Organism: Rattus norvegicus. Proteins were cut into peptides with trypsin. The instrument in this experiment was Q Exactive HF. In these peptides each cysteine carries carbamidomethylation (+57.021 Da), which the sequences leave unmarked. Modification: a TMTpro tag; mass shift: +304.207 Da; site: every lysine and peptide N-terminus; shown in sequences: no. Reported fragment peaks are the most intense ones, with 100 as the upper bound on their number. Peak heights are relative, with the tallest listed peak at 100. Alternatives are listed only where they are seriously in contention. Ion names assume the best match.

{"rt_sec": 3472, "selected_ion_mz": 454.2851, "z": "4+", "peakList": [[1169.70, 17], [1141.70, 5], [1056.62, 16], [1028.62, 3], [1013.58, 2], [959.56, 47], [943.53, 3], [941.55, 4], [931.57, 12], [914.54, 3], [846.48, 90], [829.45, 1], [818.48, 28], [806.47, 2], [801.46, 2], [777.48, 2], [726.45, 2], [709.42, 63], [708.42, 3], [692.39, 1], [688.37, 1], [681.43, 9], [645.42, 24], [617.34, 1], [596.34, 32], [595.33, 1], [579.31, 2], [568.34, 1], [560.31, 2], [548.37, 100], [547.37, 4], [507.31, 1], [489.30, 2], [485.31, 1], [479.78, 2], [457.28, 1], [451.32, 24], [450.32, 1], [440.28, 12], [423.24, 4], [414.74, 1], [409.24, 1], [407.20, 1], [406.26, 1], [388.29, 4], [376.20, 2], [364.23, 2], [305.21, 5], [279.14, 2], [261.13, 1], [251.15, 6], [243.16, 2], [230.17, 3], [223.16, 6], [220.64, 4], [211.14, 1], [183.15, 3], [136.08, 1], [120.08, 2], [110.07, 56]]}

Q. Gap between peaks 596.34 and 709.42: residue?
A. The spacing comes out at 113.08. That corresponds to leucine or isoleucine (L/I), residue mass 113.08.

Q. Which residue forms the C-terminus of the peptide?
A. K = lysine.

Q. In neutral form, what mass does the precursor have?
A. 1813.111 Da, from (m/z − 1.00728) × 4.

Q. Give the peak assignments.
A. 451.32 y1, 548.37 y2, 645.42 y3, 596.34 b2, 709.42 b3, 846.48 b4, 959.56 b5, 1056.62 b6, 1169.70 b7, 579.31 b2-NH3, 692.39 b3-NH3, 829.45 b4-NH3, 414.74 b4-H2O(2+), 941.55 b5-H2O, 440.28 a1, 568.34 a2, 681.43 a3, 818.48 a4, 931.57 a5, 1028.62 a6, 1141.70 a7, 183.15 int(IP-CO), 211.14 int(IP), 223.16 int(IH-CO), 251.15 int(IH), 364.23 int(IHI), 110.07 Imm-H, 136.08 Imm-Y, 305.21 tag ion

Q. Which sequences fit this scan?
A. YQIHIPLPPK
Assignment confidence: 99%
Competing matches: -

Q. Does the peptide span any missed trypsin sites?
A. Zero.

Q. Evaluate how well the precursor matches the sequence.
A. The m/z calculates to 454.2851, so the error is +0.1 ppm.